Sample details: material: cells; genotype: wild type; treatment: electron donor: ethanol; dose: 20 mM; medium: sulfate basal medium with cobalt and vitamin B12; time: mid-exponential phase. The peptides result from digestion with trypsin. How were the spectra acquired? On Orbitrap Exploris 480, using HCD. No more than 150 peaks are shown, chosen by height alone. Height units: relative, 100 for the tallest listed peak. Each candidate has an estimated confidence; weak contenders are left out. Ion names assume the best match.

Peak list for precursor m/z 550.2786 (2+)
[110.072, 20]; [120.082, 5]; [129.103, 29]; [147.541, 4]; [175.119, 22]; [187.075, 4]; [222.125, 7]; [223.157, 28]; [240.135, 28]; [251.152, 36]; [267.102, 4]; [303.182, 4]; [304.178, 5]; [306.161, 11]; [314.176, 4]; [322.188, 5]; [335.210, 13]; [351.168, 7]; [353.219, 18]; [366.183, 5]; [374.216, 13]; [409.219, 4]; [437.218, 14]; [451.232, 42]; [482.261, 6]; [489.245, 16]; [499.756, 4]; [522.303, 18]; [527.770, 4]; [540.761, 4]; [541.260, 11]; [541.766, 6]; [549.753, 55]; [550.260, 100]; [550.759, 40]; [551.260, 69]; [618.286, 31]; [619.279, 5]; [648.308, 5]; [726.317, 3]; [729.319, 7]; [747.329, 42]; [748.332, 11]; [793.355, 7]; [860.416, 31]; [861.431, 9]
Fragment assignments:
175.119: y1
222.125: b2-H2O
240.135: b2
303.182: y2
306.161: b5^2
335.210: b3-H2O
353.219: b3
374.216: y3
482.261: b4
489.245: y4
618.286: y5
729.319: y6-H2O
747.329: y6
748.332: y6 iso1
860.416: y7
First choice: (pyro)-QKLEEDAQR
Confidence: 99%
Explained intensity: 32%
Cleavages seen: 7 of 8
Protein: Small ribosomal subunit protein bS1 (C3Y92_01540, A0A4P6HG13)
Residues: 568-576